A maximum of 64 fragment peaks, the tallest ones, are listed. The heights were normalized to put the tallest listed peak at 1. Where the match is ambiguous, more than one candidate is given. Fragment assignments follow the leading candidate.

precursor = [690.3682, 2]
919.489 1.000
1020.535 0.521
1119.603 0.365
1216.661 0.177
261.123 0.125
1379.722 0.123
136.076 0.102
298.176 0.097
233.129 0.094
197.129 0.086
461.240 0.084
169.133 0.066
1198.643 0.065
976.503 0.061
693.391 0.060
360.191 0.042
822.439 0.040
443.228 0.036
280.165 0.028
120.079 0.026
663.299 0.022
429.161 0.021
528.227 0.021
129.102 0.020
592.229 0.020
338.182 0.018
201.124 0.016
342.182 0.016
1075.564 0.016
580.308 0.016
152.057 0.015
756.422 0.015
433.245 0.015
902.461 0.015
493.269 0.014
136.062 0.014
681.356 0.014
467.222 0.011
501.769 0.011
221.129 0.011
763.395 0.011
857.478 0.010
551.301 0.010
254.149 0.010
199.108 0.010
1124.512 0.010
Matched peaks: {"y2": 338.182, "y3": 467.222, "y4": 580.308, "y5": 693.391, "y6": 822.439, "y7": 919.489, "y8": 1020.535, "y9": 1119.603, "y10": 1216.661, "b2": 261.123, "b3": 360.191, "b4": 461.240, "b10": 1198.643, "y7-NH3": 902.461, "y8-H2O++": 501.769, "y9-H2O++": 551.301, "b3-H2O": 342.182, "b4-H2O": 443.228, "a2": 233.129, "a4": 433.245, "precursor-H2O++": 681.356, "precursor": 1379.722, "int(PV-CO)": 169.133, "int(PV)": 197.129, "int(TP)": 199.108, "int(VT)": 201.124, "int(PVT-H2O)": 280.165, "int(PVT)": 298.176, "Imm-Y": 136.076}
Suggested sequence: YPVTPELLERY - firm, 99%
Elemental formula: C65H98N14O19
Backbone bonds with an ion: 10 of 10
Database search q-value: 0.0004
Protein match: 1-phosphatidylinositol 4,5-bisphosphate phosphodiesterase gamma-2 (PLCG2, P16885)
Organism: Homo sapiens

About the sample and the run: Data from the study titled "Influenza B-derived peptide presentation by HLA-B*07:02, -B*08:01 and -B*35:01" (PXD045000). Species of origin: Homo sapiens. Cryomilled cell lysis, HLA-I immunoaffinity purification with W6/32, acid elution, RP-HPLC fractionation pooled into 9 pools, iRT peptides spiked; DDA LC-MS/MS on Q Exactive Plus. Recorded for this sample: strain: C1R.B*35:01; material: B-lymphoblastoid cells; genotype: transfected with HLA-B*35:01; treatment: uninfected; extract: HLA class I peptides immunopurified with W6/32 antibody; fraction: pool 6. Data were acquired on peptides that had not been treated with a protease.